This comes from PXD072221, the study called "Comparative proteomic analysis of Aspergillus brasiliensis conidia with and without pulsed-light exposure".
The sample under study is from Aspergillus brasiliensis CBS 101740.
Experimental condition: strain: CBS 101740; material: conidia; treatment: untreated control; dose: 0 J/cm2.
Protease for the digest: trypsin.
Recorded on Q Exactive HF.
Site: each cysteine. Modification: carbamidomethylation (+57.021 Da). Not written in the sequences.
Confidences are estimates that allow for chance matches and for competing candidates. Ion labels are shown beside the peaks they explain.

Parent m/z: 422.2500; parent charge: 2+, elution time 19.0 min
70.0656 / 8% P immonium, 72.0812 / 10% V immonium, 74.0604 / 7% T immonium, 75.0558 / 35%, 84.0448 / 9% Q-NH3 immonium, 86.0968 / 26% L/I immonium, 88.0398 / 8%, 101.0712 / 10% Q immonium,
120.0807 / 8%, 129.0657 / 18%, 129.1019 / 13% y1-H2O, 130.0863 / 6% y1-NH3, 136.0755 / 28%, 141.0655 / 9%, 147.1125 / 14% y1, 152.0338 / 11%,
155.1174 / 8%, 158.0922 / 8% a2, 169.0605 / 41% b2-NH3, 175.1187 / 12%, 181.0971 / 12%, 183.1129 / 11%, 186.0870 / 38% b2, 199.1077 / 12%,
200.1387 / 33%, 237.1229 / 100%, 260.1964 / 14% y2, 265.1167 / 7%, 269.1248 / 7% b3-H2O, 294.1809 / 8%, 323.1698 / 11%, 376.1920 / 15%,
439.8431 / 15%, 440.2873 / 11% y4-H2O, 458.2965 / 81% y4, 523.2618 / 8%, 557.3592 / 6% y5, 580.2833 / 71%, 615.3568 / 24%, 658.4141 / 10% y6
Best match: GQTVPTIK
ID confidence: 0.99
Chemical formula: C37H66N10O12; Calculated mass: 842.4862 Da; Precursor error: -0.9 ppm; Explained intensity: 41%; Cleavages seen: 5 of 7; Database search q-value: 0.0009; Source protein: Endoplasmic reticulum chaperone BIP (ASPBRDRAFT_42852, A0A1L9UIM5); Protein positions: 422-429; Measured neutral mass: 842.485 Da; Residues whose order the peaks leave open: G1-Q2, P5-T6